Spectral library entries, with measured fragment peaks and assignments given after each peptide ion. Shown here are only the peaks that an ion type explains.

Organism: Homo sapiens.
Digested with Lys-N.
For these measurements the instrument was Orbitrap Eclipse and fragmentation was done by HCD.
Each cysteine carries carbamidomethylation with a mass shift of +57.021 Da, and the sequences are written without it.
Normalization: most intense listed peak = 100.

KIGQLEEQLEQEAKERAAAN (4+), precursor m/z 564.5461
133.0603 / 29 [y1]
186.0874 / 19 [y2-H2O]
258.1086 / 25 [y3-NH3]
410.2386 / 23 [b4-NH3]
427.2681 / 36 [b4]
512.3578 / 21 [a5]
535.7632 / 25 [y10-NH3(2+)]
540.3497 / 51 [b5]
544.2735 / 41 [y10(2+)]
599.7914 / 29 [y11-H2O(2+)]
608.7979 / 90 [y11(2+)]
656.8316 / 39 [y12-NH3(2+)]
665.3383 / 100 [y12(2+)]
669.3959 / 40 [b6]
720.3694 / 27 [y13-H2O(2+)]
720.8644 / 71 [y13-NH3(2+)]
729.3743 / 42 [y13(2+)]
759.4109 / 27 [y7]
770.4418 / 40 [a7]
793.8901 / 42 [y14(2+)]
798.4387 / 29 [b7]
813.4210 / 26 [y8-NH3]
830.4470 / 44 [y8]
906.4591 / 23 [y16-NH3(2+)]
926.5037 / 60 [b8]
959.4995 / 32 [y9]
Assignment confidence: 0.99